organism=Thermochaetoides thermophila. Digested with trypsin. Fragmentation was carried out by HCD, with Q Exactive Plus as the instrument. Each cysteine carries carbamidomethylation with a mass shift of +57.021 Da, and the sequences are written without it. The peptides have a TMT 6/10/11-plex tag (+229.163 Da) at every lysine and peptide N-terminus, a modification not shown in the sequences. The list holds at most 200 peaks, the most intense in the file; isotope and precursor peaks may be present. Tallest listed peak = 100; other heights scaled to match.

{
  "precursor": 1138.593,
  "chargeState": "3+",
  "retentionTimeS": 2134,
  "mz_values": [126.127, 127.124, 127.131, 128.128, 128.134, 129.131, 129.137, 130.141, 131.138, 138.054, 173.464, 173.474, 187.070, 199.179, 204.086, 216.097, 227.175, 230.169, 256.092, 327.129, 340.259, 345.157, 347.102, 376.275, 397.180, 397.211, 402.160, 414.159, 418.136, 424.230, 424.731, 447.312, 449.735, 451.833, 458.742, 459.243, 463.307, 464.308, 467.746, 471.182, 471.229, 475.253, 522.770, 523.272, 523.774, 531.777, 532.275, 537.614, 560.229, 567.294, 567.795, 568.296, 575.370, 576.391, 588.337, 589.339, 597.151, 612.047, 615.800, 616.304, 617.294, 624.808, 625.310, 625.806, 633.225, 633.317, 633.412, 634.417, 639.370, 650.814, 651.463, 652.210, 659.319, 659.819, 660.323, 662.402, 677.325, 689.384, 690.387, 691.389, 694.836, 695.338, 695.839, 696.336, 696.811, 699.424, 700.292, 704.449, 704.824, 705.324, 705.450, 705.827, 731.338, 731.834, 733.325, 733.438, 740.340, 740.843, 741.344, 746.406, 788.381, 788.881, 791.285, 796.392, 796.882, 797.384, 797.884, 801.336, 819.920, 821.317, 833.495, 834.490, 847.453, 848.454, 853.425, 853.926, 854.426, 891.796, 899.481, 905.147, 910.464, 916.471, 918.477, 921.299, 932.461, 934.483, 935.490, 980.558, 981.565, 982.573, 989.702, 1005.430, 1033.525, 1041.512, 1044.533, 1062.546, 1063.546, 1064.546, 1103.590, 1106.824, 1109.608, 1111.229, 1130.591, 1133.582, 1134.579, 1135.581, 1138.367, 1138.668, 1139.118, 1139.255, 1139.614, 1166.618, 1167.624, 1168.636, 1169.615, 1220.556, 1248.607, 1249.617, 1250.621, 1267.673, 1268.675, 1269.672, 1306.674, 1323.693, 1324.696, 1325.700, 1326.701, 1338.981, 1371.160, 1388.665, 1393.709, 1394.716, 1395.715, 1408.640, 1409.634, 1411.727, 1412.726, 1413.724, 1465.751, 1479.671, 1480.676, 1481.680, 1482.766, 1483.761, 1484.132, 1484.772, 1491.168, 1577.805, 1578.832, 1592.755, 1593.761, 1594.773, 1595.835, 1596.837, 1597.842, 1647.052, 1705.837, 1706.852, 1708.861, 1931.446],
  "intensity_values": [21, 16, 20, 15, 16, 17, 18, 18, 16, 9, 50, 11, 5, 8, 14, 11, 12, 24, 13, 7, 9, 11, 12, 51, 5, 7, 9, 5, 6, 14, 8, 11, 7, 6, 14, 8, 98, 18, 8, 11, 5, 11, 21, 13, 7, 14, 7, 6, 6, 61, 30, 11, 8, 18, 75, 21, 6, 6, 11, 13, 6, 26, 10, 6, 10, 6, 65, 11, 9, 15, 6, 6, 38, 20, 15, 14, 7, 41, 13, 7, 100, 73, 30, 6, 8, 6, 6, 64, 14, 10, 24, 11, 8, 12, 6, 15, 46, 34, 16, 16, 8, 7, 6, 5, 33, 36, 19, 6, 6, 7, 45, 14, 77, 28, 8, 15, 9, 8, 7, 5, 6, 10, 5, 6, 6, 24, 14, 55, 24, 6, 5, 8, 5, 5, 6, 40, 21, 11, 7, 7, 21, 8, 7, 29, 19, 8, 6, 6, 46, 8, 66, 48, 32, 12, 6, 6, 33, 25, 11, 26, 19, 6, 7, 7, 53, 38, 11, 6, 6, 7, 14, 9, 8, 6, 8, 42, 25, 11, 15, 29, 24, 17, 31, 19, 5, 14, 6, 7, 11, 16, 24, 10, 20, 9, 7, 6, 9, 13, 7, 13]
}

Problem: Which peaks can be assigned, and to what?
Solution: 376.28 is y1, 463.31 is y2, 576.39 is y3, 633.41 is y4, 704.45 is y5, 833.50 is y6, 980.56 is y7, 1109.61 is y8, 1166.62 is y9, 1267.67 is y10, 1324.70 is y11, 1411.73 is y12, 1482.77 is y13, 1595.84 is y14, 475.25 is b2, 588.34 is b3, 689.38 is b4, 746.41 is b5, 847.45 is b6, 934.48 is b7, 1062.55 is b8, 1133.58 is b9, 1248.61 is b10, 1408.64 is b11, 1479.67 is b12, 1592.76 is b13, 1705.84 is b14, 1306.67 is y11-H2O, 1393.71 is y12-H2O, 1578.83 is y14-NH3, 916.47 is b7-H2O, 1044.53 is b8-H2O, 187.07 is int AD, 199.18 is int IL-CO, 216.10 is int SQ, 227.18 is int IL, 340.26 is int ILI, 345.16 is int CAI, 347.10 is int ADC, 402.16 is int SQAD, 418.14 is int ADCA, 230.17 is cleaved tag, 126.13 is reporter ion, 127.12 is reporter ion, 127.13 is reporter ion, 128.13 is reporter ion, 128.13 is reporter ion, 129.13 is reporter ion, 129.14 is reporter ion, 130.14 is reporter ion, 131.14 is reporter ion, 464.31 is y2 13C, 589.34 is b3 13C, 634.42 is y4 13C, 690.39 is b4 13C, 691.39 is b4 13C2, 705.45 is y5 13C, 848.45 is b6 13C, 935.49 is b7 13C, 981.57 is y7 13C, 982.57 is y7 13C2, 1063.55 is b8 13C, 1064.55 is b8 13C2, 1134.58 is b9 13C, 1135.58 is b9 13C2, 1167.62 is y9 13C, 1168.64 is y9 13C2, 1249.62 is b10 13C, 1250.62 is b10 13C2, 1268.68 is y10 13C, 1269.67 is y10 13C2, 1325.70 is y11 13C, 1326.70 is y11 13C2, 1394.72 is y12-H2O 13C, 1395.72 is y12-H2O 13C2, 1409.63 is b11 13C, 1412.73 is y12 13C, 1413.72 is y12 13C2, 1480.68 is b12 13C, 1481.68 is b12 13C2, 1483.76 is y13 13C, 1484.77 is y13 13C2, 1593.76 is b13 13C, 1594.77 is b13 13C2, 1596.84 is y14 13C, 1597.84 is y14 13C2, 1706.85 is b14 13C

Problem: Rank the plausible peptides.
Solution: {"NMITGTSQADCAILIIASGTGEFEAGISK": "99%"}